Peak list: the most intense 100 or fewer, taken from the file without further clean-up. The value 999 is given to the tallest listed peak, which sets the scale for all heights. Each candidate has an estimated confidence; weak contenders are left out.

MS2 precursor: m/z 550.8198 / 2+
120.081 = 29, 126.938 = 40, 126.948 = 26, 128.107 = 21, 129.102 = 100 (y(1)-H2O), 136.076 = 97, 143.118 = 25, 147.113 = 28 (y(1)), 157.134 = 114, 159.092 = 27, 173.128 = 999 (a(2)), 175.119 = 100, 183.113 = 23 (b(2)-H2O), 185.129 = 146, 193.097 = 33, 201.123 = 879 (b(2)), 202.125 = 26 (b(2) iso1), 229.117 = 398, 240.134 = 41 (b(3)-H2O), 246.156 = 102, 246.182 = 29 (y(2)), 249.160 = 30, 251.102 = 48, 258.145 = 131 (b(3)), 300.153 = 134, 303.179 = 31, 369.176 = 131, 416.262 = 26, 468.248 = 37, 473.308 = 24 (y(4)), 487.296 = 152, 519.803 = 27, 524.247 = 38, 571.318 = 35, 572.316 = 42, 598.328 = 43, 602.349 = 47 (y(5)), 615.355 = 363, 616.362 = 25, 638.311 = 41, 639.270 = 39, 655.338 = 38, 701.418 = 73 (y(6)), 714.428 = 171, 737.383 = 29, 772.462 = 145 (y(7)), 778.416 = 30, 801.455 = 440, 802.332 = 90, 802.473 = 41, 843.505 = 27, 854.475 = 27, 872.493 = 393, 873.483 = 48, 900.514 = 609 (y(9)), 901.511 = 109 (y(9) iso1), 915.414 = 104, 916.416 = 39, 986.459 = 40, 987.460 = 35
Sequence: TVGAAVENLVK
Confidence: 0.99
Calculated monoisotopic mass: 1099.6237 Da
Precursor error: +1.2 ppm
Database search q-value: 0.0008
Protein match: Vinculin (Vinc, A0A2B4SY67)
Residues: 45-55
Order not shown by the fragments: T1-V2, N8-L9
Probable co-eluting peptide: DLASVQALQR [z=2] - y(1) 175.119, b(2) 229.117, b(3) 300.153, y(2) 303.179, y(3) 416.262, y(4) 487.296, y(5) 615.355, y(6) 714.428, y(7) 801.455, y(8) 872.493

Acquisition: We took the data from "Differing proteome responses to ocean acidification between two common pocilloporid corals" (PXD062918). Organism of origin: Stylophora pistillata. Conditions of this sample: material: whole body tissue; treatment: seawater pCO2 ~940 ppm; time: 62 days; medium: seawater at 28 C; method: Q Exactive HF, label-free. Cleaved with trypsin. Ion dissociation was performed by HCD.